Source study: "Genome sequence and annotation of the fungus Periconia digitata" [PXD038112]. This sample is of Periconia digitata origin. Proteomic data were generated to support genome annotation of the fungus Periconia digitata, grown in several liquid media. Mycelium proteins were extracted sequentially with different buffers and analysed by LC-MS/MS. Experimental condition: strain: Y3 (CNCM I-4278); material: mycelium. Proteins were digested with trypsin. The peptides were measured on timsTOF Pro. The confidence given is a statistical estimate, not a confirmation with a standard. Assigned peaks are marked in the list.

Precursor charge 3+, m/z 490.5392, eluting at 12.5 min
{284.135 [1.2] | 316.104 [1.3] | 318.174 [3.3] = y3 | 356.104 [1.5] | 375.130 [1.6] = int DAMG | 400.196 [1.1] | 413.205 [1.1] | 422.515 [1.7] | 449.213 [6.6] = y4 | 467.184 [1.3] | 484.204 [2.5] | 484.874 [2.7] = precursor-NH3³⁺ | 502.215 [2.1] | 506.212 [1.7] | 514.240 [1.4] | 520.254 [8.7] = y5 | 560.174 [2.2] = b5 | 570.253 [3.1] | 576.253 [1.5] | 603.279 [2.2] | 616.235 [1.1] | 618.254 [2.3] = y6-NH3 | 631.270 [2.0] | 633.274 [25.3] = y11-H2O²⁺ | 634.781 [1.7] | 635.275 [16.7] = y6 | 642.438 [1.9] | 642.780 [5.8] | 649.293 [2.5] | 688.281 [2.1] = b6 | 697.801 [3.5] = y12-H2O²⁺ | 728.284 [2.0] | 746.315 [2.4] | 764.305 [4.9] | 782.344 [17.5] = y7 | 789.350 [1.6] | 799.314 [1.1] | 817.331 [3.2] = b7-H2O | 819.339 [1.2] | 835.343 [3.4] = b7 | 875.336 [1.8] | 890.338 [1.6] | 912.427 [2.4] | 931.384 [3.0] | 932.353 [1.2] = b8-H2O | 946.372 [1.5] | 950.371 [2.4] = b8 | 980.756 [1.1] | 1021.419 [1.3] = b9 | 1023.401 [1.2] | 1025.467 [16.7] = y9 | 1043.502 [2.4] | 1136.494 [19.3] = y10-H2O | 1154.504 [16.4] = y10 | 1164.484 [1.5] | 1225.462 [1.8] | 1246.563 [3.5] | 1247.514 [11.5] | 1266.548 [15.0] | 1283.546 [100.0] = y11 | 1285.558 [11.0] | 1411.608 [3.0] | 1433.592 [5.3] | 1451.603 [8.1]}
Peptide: GEEEDKFDAMGNK 0.99
PTMs: none
Elemental formula: C60H92N16O25S
Calculated monoisotopic mass: 1468.6140 Da
Error: -12.4 ppm
Share of listed intensity explained: 67%
Bond coverage: 9 of 12
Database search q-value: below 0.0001
Source protein: Elongation factor 3 (PDIGIT_LOCUS7130, A0A9W4UFS0)
Taxon: Periconia digitata
Observed mass: 1468.596 Da
Residues whose order the peaks leave open: G1-E2, G11-K13